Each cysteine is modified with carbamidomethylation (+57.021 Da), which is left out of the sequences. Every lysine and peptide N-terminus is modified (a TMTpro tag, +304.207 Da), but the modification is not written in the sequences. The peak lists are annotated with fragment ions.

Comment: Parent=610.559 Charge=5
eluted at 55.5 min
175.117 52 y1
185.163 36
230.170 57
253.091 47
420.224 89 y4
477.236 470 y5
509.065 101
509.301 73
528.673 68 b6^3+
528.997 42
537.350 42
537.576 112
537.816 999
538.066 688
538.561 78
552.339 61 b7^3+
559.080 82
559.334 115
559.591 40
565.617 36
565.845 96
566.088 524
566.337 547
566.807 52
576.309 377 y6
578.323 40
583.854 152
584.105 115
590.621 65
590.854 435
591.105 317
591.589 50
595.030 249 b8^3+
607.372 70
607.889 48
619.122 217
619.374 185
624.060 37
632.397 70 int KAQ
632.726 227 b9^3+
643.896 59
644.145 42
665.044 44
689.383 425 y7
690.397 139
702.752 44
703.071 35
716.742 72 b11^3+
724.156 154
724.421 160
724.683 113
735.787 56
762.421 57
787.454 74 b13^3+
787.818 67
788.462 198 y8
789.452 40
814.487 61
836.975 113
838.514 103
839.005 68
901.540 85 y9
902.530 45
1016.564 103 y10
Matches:
#1 DAKLDKAQIHDLVLVGGSTR | 0.99
PTMs: only the fixed ones | Formula: C116[13C]21H233N31[15N]6O39 | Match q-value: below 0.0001 | Precursor neutral mass: 3047.759 Da | Stretches of unproven order: D1-K6, G17-T19

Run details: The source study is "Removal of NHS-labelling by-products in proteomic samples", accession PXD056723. The study's record names Homo sapiens and Bos taurus. Conditions of this sample: strain: Expi293; material: cell line tryptic peptides; treatment: Tris quench. Digestion: trypsin. Instrument: Orbitrap Ascend, HCD.